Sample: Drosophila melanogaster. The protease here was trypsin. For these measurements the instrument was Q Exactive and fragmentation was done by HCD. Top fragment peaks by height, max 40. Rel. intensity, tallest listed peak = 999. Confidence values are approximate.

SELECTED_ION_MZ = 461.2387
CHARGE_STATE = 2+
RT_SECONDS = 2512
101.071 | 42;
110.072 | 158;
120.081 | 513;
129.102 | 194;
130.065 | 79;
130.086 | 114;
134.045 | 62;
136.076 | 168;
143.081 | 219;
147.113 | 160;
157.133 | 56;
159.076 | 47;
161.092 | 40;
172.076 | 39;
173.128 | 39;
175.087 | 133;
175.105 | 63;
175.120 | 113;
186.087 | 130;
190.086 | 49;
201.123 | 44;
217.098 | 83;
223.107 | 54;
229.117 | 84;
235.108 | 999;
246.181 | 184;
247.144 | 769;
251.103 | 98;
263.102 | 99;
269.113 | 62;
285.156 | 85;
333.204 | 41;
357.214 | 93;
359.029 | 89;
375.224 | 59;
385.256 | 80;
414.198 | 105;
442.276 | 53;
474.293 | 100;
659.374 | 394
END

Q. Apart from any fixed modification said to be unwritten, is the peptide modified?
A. Modifications to report: none.

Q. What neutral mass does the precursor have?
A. Neutral mass = 2 × (m/z − 1.00728) = 920.463 Da.

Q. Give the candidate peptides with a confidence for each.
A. DFGQVEVK
Chance of being right: 99%

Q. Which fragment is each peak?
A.
mz,ion
147.113,y1
246.181,y2
375.224,y3
474.293,y4
659.374,y6
263.102,b2
129.102,y1-H2O
130.086,y1-NH3
357.214,y3-H2O
235.108,a2
186.087,internal GQ
201.123,internal VE-CO
229.117,internal VE
285.156,internal GQV
414.198,internal GQVE
101.071,imm. Q
120.081,imm. F

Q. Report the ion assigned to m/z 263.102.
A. m/z 263.102 is labelled b2, which refers to the first 2 residues (DF), charge 1+.

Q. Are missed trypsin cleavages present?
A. The peptide contains none.

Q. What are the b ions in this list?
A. b2.

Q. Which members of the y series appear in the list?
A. y1, y2, y3, y4 and y6.